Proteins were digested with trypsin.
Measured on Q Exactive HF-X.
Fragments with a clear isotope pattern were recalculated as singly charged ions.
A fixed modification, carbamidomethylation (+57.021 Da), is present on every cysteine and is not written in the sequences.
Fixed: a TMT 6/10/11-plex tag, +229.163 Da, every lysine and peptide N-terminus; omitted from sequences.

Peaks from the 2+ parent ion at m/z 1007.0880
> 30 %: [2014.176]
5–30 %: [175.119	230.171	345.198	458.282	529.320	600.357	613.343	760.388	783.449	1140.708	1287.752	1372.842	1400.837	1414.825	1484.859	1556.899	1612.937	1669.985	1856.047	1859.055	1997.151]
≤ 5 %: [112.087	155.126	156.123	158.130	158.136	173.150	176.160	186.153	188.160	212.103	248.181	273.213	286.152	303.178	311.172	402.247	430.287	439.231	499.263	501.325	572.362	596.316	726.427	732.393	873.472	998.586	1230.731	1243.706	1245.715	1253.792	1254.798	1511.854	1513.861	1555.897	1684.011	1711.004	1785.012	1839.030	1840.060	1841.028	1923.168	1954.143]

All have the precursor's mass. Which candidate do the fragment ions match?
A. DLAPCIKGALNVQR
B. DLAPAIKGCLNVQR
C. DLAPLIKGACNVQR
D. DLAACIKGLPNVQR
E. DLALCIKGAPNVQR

Answer: D

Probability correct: 99%
Explained peaks:
112.087  imm. R-NH3
175.119  y1+
230.171  tag ion
286.152  y2-NH3+
303.178  y2+
311.172  internal PNV
345.198  b1+
402.247  y3+
430.287  a2+
439.231  internal PNVQ
458.282  b2+
499.263  y4-NH3+
501.325  a3+
529.320  b3+
572.362  a4+
596.316  y5-NH3+
600.357  b4+
613.343  y5+
726.427  y6+
732.393  a5+
760.388  b5+
783.449  y7+
873.472  b6+
1140.708  y8+
1230.731  b7+
1253.792  y9+
1287.752  b8+
1372.842  a9+
1400.837  b9+
1484.859  y11+
1555.897  y12+
1711.004  b12+